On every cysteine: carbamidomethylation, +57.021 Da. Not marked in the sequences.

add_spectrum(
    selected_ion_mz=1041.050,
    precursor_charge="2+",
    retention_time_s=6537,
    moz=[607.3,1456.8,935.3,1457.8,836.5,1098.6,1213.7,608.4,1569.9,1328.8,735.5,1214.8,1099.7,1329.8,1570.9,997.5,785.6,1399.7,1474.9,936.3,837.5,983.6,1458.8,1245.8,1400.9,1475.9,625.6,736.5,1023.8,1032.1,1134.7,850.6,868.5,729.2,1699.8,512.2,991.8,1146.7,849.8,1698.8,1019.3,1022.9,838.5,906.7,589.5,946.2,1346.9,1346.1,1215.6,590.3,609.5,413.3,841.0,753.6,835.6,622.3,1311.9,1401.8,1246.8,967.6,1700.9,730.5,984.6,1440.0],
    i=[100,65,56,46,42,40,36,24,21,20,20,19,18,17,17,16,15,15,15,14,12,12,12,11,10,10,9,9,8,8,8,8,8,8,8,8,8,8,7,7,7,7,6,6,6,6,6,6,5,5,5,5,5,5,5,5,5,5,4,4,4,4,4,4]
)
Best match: VIGLEIGADDYVTKPFSTR (near certain)
Modified residues: none
Chemical formula: C94H149N23O30
Calculated monoisotopic mass: 2080.0841 Da
Intensity explained: 81%
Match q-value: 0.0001
Source protein: Transcriptional regulatory protein WalR (walR, P37478)
Location: 89-107
Species: Bacillus subtilis
Measured neutral mass: 2080.085 Da
Residues the ladder does not order: P15-R19
Peak assignments: y5+ (607.3); y13+ (1456.8); y17++ (935.3); y13+ 13C (1457.8); y7+ (836.5); y9+ (1098.6); y10+ (1213.7); y5+ 13C (608.4); y14+ (1569.9); y11+ (1328.8); y6+ or b8-H2O+ (735.5); y10+ 13C (1214.8); y9+ 13C (1099.7); y11+ 13C (1329.8); y14+ 13C (1570.9); y14++ (785.6); y12+ (1399.7); b14+ (1474.9); y7+ 13C (837.5); b10+ (983.6); b12+ (1245.8); y12+ 13C (1400.9); b14+ 13C (1475.9); b6+ (625.6); precursor-H2O++ (1032.1); b9+ (868.5); y13++ or b14-H2O++ (729.2); y15+ 13C (1699.8); y18++ (991.8); b11+ (1146.7); y15+ (1698.8); y16++ (906.7); y5-H2O+ (589.5); b13+ (1346.9); y15-H2O++ (841.0); b8+ (753.6); b12+ 13C (1246.8); b10+ 13C (984.6)

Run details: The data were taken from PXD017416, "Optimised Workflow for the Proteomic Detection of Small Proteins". organism=Bacillus subtilis subsp. subtilis str. 168. Sample details: strain: 168 trp+; material: cells; extract: trypsin digest; method: LTQ Orbitrap Elite, CID. Protease: trypsin. The experiment used CID for fragmentation. MS2 resolution: low (0.5 m/z tolerance).